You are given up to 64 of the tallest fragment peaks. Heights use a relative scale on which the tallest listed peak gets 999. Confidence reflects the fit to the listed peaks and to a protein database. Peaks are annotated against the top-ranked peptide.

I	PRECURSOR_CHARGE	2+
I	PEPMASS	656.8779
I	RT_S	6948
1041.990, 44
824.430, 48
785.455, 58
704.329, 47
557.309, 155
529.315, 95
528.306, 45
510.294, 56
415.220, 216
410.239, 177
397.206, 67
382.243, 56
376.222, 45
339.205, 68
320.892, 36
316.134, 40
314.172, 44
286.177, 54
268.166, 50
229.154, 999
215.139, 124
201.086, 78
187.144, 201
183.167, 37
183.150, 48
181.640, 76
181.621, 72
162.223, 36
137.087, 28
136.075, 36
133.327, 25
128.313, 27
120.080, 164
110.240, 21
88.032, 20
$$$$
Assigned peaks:
m/z 229.15: y2
m/z 376.22: y3
m/z 785.46: y8
m/z 215.14: b2
m/z 286.18: b3
m/z 415.22: b4
m/z 528.31: b5
m/z 268.17: b3-H2O
m/z 397.21: b4-H2O
m/z 510.29: b5-H2O
m/z 187.14: a2
m/z 201.09: AE internal
m/z 314.17: IAE internal
m/z 339.21: PIGA internal
m/z 410.24: PIGAA internal
m/z 557.31: PIGAAF internal
m/z 120.08: Imm-F
Proposed peptide: TIAEIPIGAAFPL
Confidence: very high, 99%
Calculated mass: 1311.7438 Da
Precursor error: -2.0 ppm
Matched intensity: 77%
Cleavage: one end was not made by the enzyme

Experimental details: Sample: Arabidopsis thaliana. The sample: genotype: DCS2 overexpression (YFP tag); treatment: immunoprecipitation bait DCS2 (YFP tag). The proteins were cleaved with trypsin. Spectra were recorded on Orbitrap Fusion using HCD fragmentation.